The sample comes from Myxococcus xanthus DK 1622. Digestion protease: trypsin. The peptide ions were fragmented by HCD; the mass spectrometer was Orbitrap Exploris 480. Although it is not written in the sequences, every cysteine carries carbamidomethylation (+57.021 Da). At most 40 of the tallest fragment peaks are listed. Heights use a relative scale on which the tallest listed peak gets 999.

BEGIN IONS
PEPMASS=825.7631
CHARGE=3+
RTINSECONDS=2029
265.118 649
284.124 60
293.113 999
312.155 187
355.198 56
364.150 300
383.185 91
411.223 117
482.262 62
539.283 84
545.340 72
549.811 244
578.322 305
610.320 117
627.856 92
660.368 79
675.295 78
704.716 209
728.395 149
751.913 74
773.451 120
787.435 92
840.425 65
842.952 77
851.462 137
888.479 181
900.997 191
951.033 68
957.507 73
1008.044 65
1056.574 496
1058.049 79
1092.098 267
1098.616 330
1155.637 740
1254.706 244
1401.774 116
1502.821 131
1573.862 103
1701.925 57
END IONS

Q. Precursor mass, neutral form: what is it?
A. (m/z − 1.00728) × 3 = 2474.267 Da.

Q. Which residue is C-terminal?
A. That is arginine (R).

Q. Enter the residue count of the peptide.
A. The peptide is 22 residues long.

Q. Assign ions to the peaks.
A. y4 545.340 | y5 660.368 | y6 773.451 | y7 888.479 | y9 1098.616 | y9²⁺ 549.811 | y10 1155.637 | y10²⁺ 578.322 | y11 1254.706 | y11²⁺ 627.856 | y12 1401.774 | y13 1502.821 | y13²⁺ 751.913 | y14 1573.862 | y14²⁺ 787.435 | y15 1701.925 | y15²⁺ 851.462 | y16²⁺ 900.997 | y18²⁺ 1008.044 | y19²⁺ 1056.574 | y19³⁺ 704.716 | y20²⁺ 1092.098 | y20³⁺ 728.395 | b2 293.113 | b3 364.150 | b6 675.295 | y15-NH3²⁺ 842.952 | a2 265.118 | internal-APD 284.124 | internal-PDV 312.155 | internal-PDVV 411.223 | internal-PDVVQ 539.283 | internal-PDVVQA 610.320

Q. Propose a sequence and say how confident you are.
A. YEAPDVVQATFVGPIDLDEIKR, very strong